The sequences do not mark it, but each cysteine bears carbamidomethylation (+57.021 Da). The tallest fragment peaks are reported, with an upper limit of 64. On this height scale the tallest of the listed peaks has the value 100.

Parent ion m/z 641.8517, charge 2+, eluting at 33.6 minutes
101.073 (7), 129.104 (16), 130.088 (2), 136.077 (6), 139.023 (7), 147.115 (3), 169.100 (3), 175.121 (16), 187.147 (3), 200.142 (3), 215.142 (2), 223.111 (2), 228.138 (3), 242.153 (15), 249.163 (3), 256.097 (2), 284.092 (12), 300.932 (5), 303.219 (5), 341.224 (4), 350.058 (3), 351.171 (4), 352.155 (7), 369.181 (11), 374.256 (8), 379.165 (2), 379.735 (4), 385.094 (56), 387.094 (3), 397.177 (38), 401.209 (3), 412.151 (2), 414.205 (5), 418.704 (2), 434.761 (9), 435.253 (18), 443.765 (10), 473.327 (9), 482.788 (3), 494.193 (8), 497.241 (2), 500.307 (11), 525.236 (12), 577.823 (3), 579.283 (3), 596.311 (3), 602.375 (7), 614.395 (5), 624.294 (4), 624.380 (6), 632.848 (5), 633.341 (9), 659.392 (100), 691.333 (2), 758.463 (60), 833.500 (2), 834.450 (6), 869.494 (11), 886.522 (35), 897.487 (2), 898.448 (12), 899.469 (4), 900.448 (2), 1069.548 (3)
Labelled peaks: 175.121 (y(1)) | 303.219 (y(2)) | 374.256 (y(3)) | 473.327 (y(4)) | 602.375 (y(5)) | 659.392 (y(6)) | 758.463 (y(7)) | 379.735 (y(7) 2+) | 886.522 (y(8)) | 443.765 (y(8) 2+) | 500.307 (y(9) 2+) | 284.092 (b(3)) | 397.177 (b(4)) | 525.236 (b(5)) | 869.494 (y(8)-NH3) | 434.761 (y(8)-H2O 2+) | 435.253 (y(8)-NH3 2+) | 379.165 (b(4)-H2O) | 256.097 (a(3)) | 369.181 (a(4)) | 497.241 (a(5)) | 632.848 (parent-H2O 2+) | 633.341 (parent-NH3 2+) | 200.142 (AK internal) | 228.138 (QV internal) | 242.153 (IQ internal) | 341.224 (IQV internal) | 414.205 (QVGE internal) | 101.073 (immonium Q)
Best candidate: N(-17.03)GEIQVGEVAKR (70%) or other (30%)
Neutral mass: 1281.689 Da

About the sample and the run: The sample: material: bacterial cells; medium: meat simulation medium; time: exponential growth phase. The proteins underwent trypsin digestion. Instrument used: Q Exactive HF-X. Fragmentation used: HCD.